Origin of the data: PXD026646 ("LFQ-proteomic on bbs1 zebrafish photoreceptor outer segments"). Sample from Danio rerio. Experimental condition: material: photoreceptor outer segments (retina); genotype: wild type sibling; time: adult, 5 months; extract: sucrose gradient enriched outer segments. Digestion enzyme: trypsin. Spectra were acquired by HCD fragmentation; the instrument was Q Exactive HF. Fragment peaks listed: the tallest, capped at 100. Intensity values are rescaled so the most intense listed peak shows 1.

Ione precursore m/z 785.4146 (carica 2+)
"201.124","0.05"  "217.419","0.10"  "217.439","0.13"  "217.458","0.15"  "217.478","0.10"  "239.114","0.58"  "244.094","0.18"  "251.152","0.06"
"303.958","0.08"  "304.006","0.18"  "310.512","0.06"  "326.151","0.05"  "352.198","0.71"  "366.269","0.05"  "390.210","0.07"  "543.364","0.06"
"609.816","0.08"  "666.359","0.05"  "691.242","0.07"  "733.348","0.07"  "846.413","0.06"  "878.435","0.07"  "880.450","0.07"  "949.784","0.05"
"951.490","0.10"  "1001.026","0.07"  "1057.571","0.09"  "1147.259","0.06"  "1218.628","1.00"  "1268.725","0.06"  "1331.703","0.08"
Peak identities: 1218.628 y11, 609.816 y11²⁺, 1331.703 y12, 666.359 y12²⁺, 239.114 b2, 352.198 b3, 251.152 int(HL)
Candidate: THLPGFIQMAGELR, 0.60
Observed mass: 1568.815 Da